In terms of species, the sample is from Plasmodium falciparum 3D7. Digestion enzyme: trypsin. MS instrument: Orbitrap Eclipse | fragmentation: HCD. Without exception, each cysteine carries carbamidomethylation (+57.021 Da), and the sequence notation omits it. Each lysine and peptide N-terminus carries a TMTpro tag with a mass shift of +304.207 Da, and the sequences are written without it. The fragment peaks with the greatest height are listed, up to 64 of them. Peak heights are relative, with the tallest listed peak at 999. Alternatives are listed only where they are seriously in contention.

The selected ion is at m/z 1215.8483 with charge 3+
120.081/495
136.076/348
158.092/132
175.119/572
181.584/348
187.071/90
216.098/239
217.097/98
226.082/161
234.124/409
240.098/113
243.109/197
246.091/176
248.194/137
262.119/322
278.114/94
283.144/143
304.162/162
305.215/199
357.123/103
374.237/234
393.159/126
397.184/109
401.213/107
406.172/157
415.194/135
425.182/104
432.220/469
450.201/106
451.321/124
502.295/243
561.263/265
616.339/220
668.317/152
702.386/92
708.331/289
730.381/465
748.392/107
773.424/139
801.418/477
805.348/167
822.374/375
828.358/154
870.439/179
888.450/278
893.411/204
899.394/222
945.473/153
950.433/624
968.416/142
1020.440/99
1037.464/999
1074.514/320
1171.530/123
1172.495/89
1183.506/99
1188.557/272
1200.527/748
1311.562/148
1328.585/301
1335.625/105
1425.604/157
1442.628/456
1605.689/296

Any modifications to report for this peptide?
Yep: phosphorylation on S1.

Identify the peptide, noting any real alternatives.
S[Phospho]QNNASGENFSQMNFYNQYSGANFEQER - almost certain

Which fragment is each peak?
y1 = 175.119 | y2 = 304.162 | y3 = 432.220 | y4 = 561.263 | y5 = 708.331 | y6 = 822.374 | y7 = 893.411 | y8 = 950.433 | y9 = 1037.464 | y10 = 1200.527 | y11 = 1328.585 | y12 = 1442.628 | y13 = 1605.689 | b4 = 828.358 | b5 = 899.394 | b8 = 1172.495 | y1-NH3 = 158.092 | y3-NH3 = 415.194 | y6-NH3 = 805.348 | y9-NH3 = 1020.440 | y10-NH3 = 1183.506 | y11-NH3 = 1311.562 | y12-NH3 = 1425.604 | b2-H3PO4 = 502.295 | b3-H3PO4 = 616.339 | b4-H3PO4 = 730.381 | b5-H3PO4 = 801.418 | b6-H3PO4 = 888.450 | b6-H2O = 968.416 | b7-H3PO4 = 945.473 | b8-H3PO4 = 1074.514 | b9-H3PO4 = 1188.557 | b10-H3PO4 = 1335.625 | int GE = 187.071 | int SQ = 216.098 | int NF-CO = 234.124 | int QN = 243.109 | int MN = 246.091 | int NF = 262.119 | int YN = 278.114 | int MNF = 393.159 | int YNQ = 406.172 | int NFY = 425.182 | immonium F = 120.081 | immonium Y = 136.076 | intact tag = 305.215

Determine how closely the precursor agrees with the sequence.
The m/z should be 1215.8481 in theory, so the error is +0.2 ppm.